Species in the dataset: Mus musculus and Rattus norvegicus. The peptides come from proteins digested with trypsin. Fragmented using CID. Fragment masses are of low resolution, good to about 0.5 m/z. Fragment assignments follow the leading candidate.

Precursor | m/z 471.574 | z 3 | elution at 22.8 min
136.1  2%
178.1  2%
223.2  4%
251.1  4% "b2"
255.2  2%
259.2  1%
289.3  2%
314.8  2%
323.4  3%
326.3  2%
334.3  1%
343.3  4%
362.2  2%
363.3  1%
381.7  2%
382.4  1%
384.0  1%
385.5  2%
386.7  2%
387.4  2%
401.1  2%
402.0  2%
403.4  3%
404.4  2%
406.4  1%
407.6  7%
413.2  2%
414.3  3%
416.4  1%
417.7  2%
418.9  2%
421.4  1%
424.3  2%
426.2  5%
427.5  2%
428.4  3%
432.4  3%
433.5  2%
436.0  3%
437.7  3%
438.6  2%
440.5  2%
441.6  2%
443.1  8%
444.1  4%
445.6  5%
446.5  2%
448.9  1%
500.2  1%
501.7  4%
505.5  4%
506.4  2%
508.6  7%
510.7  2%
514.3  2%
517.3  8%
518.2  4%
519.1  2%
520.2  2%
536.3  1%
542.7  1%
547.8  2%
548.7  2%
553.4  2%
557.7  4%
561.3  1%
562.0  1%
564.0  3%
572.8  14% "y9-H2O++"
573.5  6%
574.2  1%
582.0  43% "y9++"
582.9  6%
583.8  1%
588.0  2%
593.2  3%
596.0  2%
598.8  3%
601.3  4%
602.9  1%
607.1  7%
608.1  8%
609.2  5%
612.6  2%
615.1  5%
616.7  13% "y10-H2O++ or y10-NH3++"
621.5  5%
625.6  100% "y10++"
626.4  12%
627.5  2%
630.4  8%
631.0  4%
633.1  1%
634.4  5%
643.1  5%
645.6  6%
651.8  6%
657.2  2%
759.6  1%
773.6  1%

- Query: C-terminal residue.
  It is lysine (K).

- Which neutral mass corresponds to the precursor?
  Neutral mass: 1411.700 Da; formula: (m/z − 1.00728) × 3.

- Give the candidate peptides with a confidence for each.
  YSEEMKKIQEK
Probability: 0.95

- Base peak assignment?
  The m/z 625.6 peak is y10++, meaning the last 10 residues (SEEMKKIQEK), charge 2+.

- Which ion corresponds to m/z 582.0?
  The identity of the m/z 582.0 peak is y9++: the last 9 residues (EEMKKIQEK), charge 2+.